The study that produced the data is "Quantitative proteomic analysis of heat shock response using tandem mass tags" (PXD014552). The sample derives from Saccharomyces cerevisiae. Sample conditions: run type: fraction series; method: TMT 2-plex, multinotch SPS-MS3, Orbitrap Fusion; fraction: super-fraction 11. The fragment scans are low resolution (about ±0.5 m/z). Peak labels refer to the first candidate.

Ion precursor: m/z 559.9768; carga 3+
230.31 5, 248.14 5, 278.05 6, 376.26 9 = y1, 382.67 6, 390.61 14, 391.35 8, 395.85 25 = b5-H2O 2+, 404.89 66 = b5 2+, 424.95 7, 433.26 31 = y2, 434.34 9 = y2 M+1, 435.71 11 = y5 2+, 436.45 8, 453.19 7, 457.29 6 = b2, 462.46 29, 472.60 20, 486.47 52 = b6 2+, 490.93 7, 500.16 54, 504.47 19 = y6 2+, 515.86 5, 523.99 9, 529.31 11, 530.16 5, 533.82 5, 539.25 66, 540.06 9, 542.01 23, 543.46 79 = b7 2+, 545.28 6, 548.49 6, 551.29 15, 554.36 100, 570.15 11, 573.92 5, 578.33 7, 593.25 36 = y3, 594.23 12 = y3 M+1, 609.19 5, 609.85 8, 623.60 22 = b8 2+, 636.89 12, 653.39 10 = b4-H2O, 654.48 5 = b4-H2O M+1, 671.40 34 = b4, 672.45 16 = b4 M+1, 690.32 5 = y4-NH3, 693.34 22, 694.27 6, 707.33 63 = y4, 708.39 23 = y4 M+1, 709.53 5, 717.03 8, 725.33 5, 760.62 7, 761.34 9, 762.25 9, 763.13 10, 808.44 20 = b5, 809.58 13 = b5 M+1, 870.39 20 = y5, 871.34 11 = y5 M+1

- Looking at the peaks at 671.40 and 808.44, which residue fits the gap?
  It works out to 137.04, which fits histidine (H) (residue mass 137.06).

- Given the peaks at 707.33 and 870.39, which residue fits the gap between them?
  The observed gap, 163.06, agrees with the residue mass of tyrosine (Y), 163.06.

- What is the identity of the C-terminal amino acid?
  K = lysine.

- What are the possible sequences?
  (tmt)-NIITHYNC(cam)GK(tmt), probability 99%

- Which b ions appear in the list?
  b2, b4, b5, b6, b7 and b8.

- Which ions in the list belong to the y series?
  y1, y2, y3, y4, y5 and y6.

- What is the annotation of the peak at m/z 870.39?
  The peak at m/z 870.39 is assigned to y5, which represents the last 5 residues (YNCGK), charge 1+.